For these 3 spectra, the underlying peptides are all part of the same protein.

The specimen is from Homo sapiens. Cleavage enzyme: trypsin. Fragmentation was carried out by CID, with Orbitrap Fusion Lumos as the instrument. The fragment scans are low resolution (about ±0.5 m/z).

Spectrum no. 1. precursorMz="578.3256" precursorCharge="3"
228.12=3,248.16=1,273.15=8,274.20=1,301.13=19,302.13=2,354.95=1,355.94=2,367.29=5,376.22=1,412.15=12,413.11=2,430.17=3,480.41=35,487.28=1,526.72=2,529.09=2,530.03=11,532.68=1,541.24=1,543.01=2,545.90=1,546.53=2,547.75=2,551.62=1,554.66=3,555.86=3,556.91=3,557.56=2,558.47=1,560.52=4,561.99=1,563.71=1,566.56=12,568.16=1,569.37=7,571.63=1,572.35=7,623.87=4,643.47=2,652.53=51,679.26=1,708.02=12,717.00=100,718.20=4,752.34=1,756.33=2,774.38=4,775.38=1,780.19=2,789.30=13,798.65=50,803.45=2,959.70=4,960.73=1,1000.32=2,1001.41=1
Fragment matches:
- 367.29: y2++
- 959.70: y4
- 480.41: y4++
- 530.03: y5++
- 623.87: y7++
- 652.53: y8++
- 717.00: y9++
- 798.65: y10++
- 301.13: b2
- 430.17: b3
- 774.38: b7
- 643.47: y8-H2O++
- 708.02: y9-H2O++
- 412.15: b3-H2O
- 756.33: b7-H2O
- 273.15: a2
- 413.11: b3-H2O 13C
- 775.38: b7 13C
- 960.73: y4 13C
Match: HYEGSTVPEK[TMT6plex]K[TMT6plex] - very strong, 99%

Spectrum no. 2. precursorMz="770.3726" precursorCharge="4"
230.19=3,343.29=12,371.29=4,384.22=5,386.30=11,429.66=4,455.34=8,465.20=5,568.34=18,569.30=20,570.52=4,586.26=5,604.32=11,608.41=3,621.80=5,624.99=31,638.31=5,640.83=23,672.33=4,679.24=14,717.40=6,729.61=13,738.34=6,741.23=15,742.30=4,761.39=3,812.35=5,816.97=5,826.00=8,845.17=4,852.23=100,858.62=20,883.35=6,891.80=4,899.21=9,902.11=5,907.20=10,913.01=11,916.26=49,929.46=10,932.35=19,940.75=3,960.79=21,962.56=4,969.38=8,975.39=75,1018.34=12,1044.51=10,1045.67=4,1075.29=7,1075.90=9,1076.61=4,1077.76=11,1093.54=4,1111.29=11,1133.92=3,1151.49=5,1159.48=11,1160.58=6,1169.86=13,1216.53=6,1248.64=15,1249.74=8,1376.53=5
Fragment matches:
- 384.22: y3
- 604.32: y5
- 371.29: y6++
- 812.35: y7
- 1151.49: y10
- 1248.64: y11
- 624.99: y11++
- 852.23: y13++
- 568.34: y13+++
- 621.80: y14+++
- 960.79: y15++
- 640.83: y15+++
- 1018.34: y16++
- 679.24: y16+++
- 1075.90: y17++
- 1111.29: y18++
- 913.01: y22+++
- 343.29: b1
- 569.30: b3
- 729.61: b4
- 858.62: b5
- 929.46: b6
- 1044.51: b7
- 1159.48: b8
- 1216.53: b9
- 1376.53: b10
- 916.26: b12++
- 1077.76: b15++
- 1169.86: b17++
- 899.21: b20+++
- 975.39: b22+++
- 586.26: y5-H2O
- 741.23: y6 or y18+++
- 932.35: y14++ or b21+++
- 1045.67: b7 13C
- 1160.58: b8 13C
- 1249.74: y11 13C
Match: [TMT6plex]-LPEC[Carbamidomethyl]EADDGC[Carbamidomethyl]PK[TMT6plex]PPEIAHGYVEH - very strong, 99%

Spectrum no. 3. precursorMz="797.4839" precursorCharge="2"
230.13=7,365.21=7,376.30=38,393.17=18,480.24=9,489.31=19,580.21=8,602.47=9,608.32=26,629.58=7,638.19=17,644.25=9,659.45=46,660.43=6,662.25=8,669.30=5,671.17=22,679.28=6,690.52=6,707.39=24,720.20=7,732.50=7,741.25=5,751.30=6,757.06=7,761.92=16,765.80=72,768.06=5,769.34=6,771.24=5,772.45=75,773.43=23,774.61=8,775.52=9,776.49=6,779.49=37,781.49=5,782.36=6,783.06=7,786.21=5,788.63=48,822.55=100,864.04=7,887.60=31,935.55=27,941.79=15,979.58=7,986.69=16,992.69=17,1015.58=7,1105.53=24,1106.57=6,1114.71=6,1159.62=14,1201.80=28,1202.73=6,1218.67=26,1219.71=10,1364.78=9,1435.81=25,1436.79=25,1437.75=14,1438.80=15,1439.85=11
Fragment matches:
- 376.30: y1
- 489.31: y2
- 602.47: y3
- 659.45: y4
- 772.45: y5
- 887.60: y6
- 986.69: y7
- 1114.71: y8
- 1201.80: y9
- 393.17: b1
- 480.24: b2
- 608.32: b3
- 707.39: b4
- 822.55: b5
- 935.55: b6
- 1105.53: b8
- 1218.67: b9
- 365.21: a1
- 580.21: a3
- 679.28: a4
- 788.63: p-H2O++
- 660.43: y4 13C
- 773.43: y5 13C
- 1106.57: b8 13C
- 1202.73: y9 13C
- 1219.71: b9 13C
Match: [TMT6plex]-YSQVDIGLIK[TMT6plex] - very strong, 99%

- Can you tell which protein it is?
  Haptoglobin (HP, P00738).

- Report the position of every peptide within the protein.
  LPECEADDGCPKPPEIAHGYVEH (83-105), YSQVDIGLIK (242-251), HYEGSTVPEKK (312-322).

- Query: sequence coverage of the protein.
  The coverage comes to 44 of 406 residues, or 11%.